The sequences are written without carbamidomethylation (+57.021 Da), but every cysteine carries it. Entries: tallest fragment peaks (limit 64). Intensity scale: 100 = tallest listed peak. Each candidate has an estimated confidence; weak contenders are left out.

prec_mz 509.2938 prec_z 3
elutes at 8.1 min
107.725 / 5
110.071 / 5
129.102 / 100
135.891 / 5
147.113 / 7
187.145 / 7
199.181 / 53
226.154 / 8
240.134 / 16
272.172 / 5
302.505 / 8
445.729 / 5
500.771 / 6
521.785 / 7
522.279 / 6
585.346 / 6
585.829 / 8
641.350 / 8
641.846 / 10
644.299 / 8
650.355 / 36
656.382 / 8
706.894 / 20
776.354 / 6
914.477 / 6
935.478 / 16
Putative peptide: LIEKKEEAANRPK (99%)
Modified residues: none
Molecular formula: C66H116N20O21
Precursor mass error: -1.8 ppm
Intensity explained: 72%
Bond coverage: 7 of 12
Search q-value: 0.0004
Measured neutral mass: 1524.860 Da
Fragment ions: y1-H2O at 129.102, y1 at 147.113, a2 at 199.181, y2-H2O at 226.154, y9++ at 521.785, y5 at 585.346, y10++ at 585.829, y11-H2O++ at 641.350, y11-NH3++ at 641.846, y11++ at 650.355, y6 at 656.382, y12++ at 706.894

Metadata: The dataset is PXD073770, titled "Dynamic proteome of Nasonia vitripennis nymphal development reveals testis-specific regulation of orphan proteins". The sample was prepared from Nasonia vitripennis. Digest: trypsin. For these measurements the instrument was Q Exactive HF.